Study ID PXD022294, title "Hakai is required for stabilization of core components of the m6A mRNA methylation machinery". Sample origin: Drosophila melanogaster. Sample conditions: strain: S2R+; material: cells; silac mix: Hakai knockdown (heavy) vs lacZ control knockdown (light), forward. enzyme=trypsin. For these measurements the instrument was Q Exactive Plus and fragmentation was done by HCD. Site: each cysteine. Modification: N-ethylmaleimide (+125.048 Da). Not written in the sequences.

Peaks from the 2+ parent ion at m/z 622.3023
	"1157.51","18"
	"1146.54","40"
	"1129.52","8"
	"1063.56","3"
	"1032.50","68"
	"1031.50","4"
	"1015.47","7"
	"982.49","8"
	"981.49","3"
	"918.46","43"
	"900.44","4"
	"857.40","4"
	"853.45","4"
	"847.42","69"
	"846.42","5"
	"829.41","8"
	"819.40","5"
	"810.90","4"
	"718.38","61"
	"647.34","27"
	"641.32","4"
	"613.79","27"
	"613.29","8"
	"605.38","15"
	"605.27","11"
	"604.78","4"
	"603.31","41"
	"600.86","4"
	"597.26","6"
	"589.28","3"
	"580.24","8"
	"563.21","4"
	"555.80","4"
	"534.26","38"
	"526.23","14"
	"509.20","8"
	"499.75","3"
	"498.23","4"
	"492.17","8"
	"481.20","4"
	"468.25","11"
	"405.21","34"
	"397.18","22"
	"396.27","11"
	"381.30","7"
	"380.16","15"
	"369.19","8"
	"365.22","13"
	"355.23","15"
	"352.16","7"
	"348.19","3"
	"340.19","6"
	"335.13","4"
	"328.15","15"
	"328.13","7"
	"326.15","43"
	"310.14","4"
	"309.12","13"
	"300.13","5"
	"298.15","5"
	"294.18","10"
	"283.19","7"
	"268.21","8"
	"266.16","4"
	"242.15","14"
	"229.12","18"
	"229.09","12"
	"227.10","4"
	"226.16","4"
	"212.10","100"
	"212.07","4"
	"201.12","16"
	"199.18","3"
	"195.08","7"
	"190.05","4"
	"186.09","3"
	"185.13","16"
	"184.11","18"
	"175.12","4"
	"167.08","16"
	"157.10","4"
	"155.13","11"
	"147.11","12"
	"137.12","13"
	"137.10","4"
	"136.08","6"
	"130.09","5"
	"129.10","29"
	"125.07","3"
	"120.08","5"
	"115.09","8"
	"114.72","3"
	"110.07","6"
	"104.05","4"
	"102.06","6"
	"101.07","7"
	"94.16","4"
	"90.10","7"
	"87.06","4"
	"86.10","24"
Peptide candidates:
#1 HSTAAEIETER (55%)
#2 HSTAEAIETER (40%)
The order of two neighbouring residues is in doubt.
Fragment annotation (best match):
y1: 175.12
y3: 405.21
y4: 534.26
y5: 647.34
y7: 847.42
y8: 918.46
b3: 326.15
b4: 397.18
b6: 597.26
y7-H2O: 829.41
y8-H2O: 900.44
a3: 298.15
a4: 369.19
prec-H2O++: 613.29
prec-NH3++: 613.79
imm L/I: 86.10
imm E: 102.06
imm H: 110.07